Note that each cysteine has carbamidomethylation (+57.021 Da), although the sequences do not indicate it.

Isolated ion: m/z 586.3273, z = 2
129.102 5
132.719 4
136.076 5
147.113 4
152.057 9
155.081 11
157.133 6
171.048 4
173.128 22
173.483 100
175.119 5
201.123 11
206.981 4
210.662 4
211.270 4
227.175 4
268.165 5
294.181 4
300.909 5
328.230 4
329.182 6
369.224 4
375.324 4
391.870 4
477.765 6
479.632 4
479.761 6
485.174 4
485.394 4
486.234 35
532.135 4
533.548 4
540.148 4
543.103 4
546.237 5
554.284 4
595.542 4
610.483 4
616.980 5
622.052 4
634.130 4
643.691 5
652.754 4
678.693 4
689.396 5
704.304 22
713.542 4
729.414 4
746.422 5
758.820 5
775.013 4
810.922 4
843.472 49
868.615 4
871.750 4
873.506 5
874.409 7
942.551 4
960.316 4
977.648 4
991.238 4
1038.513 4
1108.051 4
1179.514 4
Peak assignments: y1-H2O+ (129.10), y1+ (147.11), a2+ (173.13), b2+ (201.12), y2+ (294.18), b3+ (329.18), y6+ (689.40), y7+ (746.42), y8+ (843.47)
Ranking:
#1 SLQPGPGQLFK, 99%
Chemical formula: C54H86N14O15 | Monoisotopic mass: 1170.6397 Da | Explained intensity: 22% | From protein: Uncharacterized protein (CHLRE_06g261800v5, A0A2K3DMS7) | Residues: 262-272 | Species: Chlamydomonas reinhardtii | Peptide ends: one end was not made by the enzyme | Residues the ladder does not order: S1-L2, P6-L9

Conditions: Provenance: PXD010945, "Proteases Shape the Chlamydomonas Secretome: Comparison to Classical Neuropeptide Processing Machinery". The analysed material came from Chlamydomonas reinhardtii. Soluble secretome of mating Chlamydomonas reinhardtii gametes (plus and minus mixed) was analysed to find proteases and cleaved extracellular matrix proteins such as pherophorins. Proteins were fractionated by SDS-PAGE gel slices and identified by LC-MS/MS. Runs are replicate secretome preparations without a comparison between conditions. Conditions of this sample: material: soluble secretome of mating gametes; extract: SDS-PAGE gel slice, tryptic digest. Digestion was done with trypsin. The instrument in this experiment was Orbitrap Fusion; ions were fragmented by HCD.